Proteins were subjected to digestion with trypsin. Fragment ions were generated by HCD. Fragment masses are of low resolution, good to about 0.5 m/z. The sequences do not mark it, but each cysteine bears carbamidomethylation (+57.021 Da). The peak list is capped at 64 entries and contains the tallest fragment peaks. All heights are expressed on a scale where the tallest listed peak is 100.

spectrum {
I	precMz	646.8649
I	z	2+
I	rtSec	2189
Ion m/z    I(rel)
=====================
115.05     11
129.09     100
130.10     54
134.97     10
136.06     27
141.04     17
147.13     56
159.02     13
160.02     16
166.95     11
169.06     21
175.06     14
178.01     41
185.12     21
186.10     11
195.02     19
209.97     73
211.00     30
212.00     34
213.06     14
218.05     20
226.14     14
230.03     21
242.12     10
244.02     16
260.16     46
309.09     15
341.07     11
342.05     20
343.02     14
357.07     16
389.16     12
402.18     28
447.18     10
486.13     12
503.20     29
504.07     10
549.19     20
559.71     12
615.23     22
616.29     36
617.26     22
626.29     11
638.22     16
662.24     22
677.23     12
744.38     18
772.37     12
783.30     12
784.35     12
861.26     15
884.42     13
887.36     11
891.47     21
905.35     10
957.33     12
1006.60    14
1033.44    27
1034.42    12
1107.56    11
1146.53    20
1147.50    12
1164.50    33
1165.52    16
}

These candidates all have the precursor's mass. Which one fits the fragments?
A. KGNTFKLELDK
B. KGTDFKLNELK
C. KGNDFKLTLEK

B.

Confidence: very high
Annotation:
- 129.09: y1-H2O
- 147.13: y1
- 169.06: b2-NH3
- 186.10: b2
- 242.12: y2-H2O
- 260.16: y2
- 389.16: y3
- 402.18: b4
- 503.20: y4
- 504.07: y4+i
- 549.19: b5
- 616.29: y5
- 677.23: b6
- 744.38: y6
- 772.37: b7-H2O
- 887.36: b8-NH3
- 891.47: y7
- 1006.60: y8
- 1033.44: b9
- 1034.42: b9+i
- 1107.56: y9
- 1146.53: b10
- 1164.50: y10
- 1165.52: y10+i